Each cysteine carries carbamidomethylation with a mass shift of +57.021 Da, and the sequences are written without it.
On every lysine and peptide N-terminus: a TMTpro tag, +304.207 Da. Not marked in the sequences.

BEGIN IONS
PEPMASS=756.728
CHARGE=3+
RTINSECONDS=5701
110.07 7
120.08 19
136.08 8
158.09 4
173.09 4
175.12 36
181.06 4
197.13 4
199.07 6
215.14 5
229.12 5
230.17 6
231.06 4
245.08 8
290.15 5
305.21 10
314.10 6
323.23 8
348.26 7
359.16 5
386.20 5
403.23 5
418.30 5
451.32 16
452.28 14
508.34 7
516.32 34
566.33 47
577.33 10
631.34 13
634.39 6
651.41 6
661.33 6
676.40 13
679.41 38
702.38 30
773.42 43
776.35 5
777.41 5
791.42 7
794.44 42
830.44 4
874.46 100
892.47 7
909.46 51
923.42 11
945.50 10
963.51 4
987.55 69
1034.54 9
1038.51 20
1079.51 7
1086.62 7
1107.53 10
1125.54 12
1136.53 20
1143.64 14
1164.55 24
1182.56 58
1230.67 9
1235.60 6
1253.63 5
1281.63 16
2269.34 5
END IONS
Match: FNIDDESGVITAADILDR
Est. probability: 0.99
Alternative assignments: none in contention
Chemical formula: C92[13C]7H159N23[15N]2O35
Monoisotopic mass: 2267.1606 Da
Share of listed intensity explained: 79%
Bonds covered: 17 of 17
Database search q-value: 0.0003
Protein match: Protocadherin Fat 3 (Fat3, Q8R508)
Residues: 1090-1107
Residues the ladder does not order: none
Marked peaks: 120.08 imm. F | 158.09 y1-NH3 | 173.09 internal TA | 175.12 y1 | 197.13 internal IT-H2O | 215.14 internal IT | 229.12 internal ID | 231.06 internal DD | 245.08 internal DE | 290.15 y2 | 305.21 intact tag | 359.16 internal TAAD | 386.20 y3-NH3 | 403.23 y3 | 452.28 b1 | 516.32 y4 | 566.33 b2 | 631.34 y5 | 651.41 a3 | 679.41 b3 | 702.38 y6 | 773.42 y7 | 777.41 b4-NH3 | 794.44 b4 | 874.46 y8 | 909.46 b5 | 987.55 y9 | 1038.51 b6 | 1086.62 y10 | 1107.53 b7-H2O | 1125.54 b7 | 1143.64 y11 | 1164.55 b8-H2O | 1182.56 b8 | 1230.67 y12 | 1253.63 a9 | 1281.63 b9

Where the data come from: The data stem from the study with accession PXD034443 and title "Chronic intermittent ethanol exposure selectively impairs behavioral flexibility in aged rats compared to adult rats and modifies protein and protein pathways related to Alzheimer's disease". The sample originates from Rattus norvegicus. Sample conditions: material: hippocampus; time: aged (70 weeks old at start); tmt mix: ethanol gavage and water gavage rats; fraction: 18. The peptides come from proteins digested with trypsin. Mass spectrometer: Q Exactive HF.